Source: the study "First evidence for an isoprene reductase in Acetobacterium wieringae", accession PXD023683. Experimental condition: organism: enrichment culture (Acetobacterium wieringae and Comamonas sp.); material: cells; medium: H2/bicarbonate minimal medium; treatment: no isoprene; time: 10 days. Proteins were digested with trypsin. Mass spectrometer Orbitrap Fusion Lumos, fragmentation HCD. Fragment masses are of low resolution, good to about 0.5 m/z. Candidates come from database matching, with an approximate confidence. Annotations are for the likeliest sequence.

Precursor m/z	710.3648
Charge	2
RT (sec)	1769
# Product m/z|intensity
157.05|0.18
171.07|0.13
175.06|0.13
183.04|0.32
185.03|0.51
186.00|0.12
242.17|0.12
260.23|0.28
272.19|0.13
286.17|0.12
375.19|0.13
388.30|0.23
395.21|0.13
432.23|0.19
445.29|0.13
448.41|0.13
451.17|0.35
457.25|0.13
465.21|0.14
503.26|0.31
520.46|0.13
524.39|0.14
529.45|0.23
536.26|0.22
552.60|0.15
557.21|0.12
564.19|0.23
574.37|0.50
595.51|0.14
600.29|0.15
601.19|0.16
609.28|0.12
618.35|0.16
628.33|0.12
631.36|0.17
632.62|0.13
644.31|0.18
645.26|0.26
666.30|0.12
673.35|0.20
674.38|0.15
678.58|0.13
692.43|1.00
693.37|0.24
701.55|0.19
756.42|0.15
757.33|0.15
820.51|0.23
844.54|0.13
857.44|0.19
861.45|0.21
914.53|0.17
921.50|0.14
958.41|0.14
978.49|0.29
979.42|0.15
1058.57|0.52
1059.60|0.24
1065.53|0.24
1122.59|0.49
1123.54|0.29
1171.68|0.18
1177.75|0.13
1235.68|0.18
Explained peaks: y1 = 175.06 | y3 = 388.30 | y4 = 503.26 | y5 = 574.37 | y6 = 673.35 | y7 = 820.51 | y8 = 921.50 | y9 = 978.49 | y10 = 1065.53 | y11 = 1122.59 | y12 = 1235.68 | y12^2+ = 618.35 | b2 = 185.03 | b7 = 600.29 | y2-17 = 272.19 | y1-18 or a2 = 157.05 | p-18^2+ = 701.55 | y9 M+1 = 979.42 | y11 M+1 = 1123.54
Call: IALGSGTM(+15.99)VADVNR (prob. 0.99)
Mods: oxidation on M8; Chemical formula: C58H102N18O21S; Precursor error: -2.6 ppm